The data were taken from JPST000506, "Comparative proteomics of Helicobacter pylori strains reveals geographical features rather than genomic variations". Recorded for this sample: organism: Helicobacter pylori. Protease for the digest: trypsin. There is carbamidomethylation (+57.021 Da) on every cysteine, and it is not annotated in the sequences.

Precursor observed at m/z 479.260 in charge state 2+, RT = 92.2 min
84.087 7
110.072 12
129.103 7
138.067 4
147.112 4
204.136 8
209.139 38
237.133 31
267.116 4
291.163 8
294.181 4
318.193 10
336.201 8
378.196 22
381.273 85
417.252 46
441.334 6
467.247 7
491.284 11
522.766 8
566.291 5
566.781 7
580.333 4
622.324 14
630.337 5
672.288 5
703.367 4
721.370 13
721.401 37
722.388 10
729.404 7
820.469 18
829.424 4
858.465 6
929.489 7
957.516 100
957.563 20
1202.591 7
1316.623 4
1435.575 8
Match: HVVMISSGK
How sure: confident, 99%
PTMs: none
Elemental formula: C41H72N12O12S
Calculated mass: 956.5113 Da
Share of listed intensity explained: 56%
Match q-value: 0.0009
Measured neutral mass: 956.505 Da
Residues whose order the peaks leave open: none
Peaks accounted for:
84.087 7 unassigned
110.072 12 immonium H
129.103 7 y1-H2O
138.067 4 unassigned
147.112 4 y1
204.136 8 y2
209.139 38 a2
237.133 31 b2
267.116 4 unassigned
291.163 8 y3
294.181 4 unassigned
318.193 10 b3-H2O
336.201 8 b3
378.196 22 y4
381.273 85 unassigned
417.252 46 unassigned
441.334 6 unassigned
467.247 7 b4
491.284 11 y5
522.766 8 unassigned
566.291 5 unassigned
566.781 7 unassigned
580.333 4 b5
622.324 14 y6
630.337 5 unassigned
672.288 5 unassigned
703.367 4 y7-H2O
721.370 13 unassigned
721.401 37 y7
722.388 10 unassigned
729.404 7 unassigned
820.469 18 y8
829.424 4 unassigned
858.465 6 unassigned
929.489 7 unassigned
957.516 100 parent
957.563 20 unassigned
1202.591 7 unassigned
1316.623 4 unassigned
1435.575 8 unassigned